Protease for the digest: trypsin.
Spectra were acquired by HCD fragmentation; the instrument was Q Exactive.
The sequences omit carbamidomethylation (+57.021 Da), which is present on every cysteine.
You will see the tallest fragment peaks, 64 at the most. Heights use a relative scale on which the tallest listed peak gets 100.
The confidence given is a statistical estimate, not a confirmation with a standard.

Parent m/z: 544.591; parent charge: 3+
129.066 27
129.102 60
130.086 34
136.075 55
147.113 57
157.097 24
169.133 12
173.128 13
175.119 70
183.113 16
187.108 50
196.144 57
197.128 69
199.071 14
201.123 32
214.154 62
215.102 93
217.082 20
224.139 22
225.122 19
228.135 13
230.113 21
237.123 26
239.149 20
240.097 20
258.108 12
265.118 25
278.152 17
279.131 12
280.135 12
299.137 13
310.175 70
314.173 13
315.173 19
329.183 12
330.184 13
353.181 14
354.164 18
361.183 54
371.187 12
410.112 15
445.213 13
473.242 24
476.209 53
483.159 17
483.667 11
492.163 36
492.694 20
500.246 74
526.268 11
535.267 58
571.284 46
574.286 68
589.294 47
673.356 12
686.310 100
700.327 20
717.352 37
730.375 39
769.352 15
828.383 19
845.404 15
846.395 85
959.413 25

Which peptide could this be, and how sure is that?
VREDADTDGVTYYK
Certainty: confident

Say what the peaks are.
129.102 is y1-H2O, 130.086 is y1-NH3, 136.075 is imm Y, 147.113 is y1, 237.123 is y3 2+, 239.149 is b2-NH3, 279.131 is y4-NH3 2+, 310.175 is y2, 473.242 is y3, 500.246 is b4, 571.284 is b5, 574.286 is y4, 673.356 is y5, 686.310 is b6, 730.375 is y6, 769.352 is b7-H2O, 828.383 is y7-NH3, 845.404 is y7, 959.413 is b9

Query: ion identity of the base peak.
The identity of the m/z 686.310 peak is b6: the first 6 residues (VREDAD), charge 1+.

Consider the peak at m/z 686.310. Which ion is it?
The peak at m/z 686.310 is assigned to b6, which represents the first 6 residues (VREDAD), charge 1+.